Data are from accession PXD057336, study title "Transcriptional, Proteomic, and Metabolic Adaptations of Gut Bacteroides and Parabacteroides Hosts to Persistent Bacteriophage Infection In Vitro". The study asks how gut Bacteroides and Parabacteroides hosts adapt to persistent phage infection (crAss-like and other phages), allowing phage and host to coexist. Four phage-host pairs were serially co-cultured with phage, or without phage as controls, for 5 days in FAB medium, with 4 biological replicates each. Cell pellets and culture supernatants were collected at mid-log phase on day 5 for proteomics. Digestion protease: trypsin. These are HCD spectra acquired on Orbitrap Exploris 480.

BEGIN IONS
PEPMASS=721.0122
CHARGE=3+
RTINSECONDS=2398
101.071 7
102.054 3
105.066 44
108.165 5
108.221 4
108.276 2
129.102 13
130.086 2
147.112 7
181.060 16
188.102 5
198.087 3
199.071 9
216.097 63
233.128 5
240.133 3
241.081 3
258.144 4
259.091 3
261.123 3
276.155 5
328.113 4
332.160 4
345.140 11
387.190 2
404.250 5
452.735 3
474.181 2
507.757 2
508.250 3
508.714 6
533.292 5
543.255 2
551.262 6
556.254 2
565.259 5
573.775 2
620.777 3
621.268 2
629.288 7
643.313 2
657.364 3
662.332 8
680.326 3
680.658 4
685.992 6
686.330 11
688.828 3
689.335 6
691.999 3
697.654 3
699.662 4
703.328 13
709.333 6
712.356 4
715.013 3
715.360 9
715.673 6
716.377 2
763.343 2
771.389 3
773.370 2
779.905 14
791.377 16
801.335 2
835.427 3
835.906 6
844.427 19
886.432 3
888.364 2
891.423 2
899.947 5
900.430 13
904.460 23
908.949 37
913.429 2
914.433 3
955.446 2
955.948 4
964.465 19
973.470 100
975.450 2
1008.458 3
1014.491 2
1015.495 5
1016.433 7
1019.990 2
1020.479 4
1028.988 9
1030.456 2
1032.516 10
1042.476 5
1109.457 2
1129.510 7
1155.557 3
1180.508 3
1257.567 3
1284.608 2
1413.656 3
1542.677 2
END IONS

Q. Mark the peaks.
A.
ion	m/z
y1 +K	147.11
y2 +E	276.16
y3 +K	404.25
y4 +E	533.29
y5 +E	662.33
y6 +E	791.38
y7 +L	904.46
y7²⁺	452.74
y8 +Q	1032.52
y12²⁺	779.91
y13²⁺ +E	844.43
y14²⁺ +E	908.95
y15²⁺ +E	973.47
y16³⁺ +Q	692.00
b2 +SQ	216.10
b3 +E	345.14
b4 +E	474.18
b7 +EER	888.36
b8 +Q	1016.43
b8²⁺	508.71
b9 +L	1129.51
b9²⁺	565.26
b10 +Q	1257.57
b10²⁺	629.29
y1-H2O	129.10
y1-NH3	130.09
y2-H2O	258.14
y6-H2O	773.37
y6-H2O²⁺	387.19
y8-NH3	1015.50
y8-H2O²⁺	507.76
y8-NH3²⁺	508.25
y12-NH3²⁺	771.39
y13-H2O²⁺	835.43
y13-NH3²⁺	835.91
y14-H2O²⁺	899.95
y14-NH3²⁺	900.43
y15-H2O²⁺	964.47
y16-NH3²⁺	1028.99
b2-H2O	198.09
b2-NH3	199.07
b3-NH3	328.11
b9-H2O²⁺	556.25
b10-NH3²⁺	620.78
a2	188.10
p-H2O³⁺	715.01
internal EE-H2O	241.08
internal EE	259.09
internal EERQ	543.26
Imm-Q	101.07
Imm-E	102.05

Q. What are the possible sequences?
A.
#1 SQEEEERQLQLEEEKEK: almost certain, 99%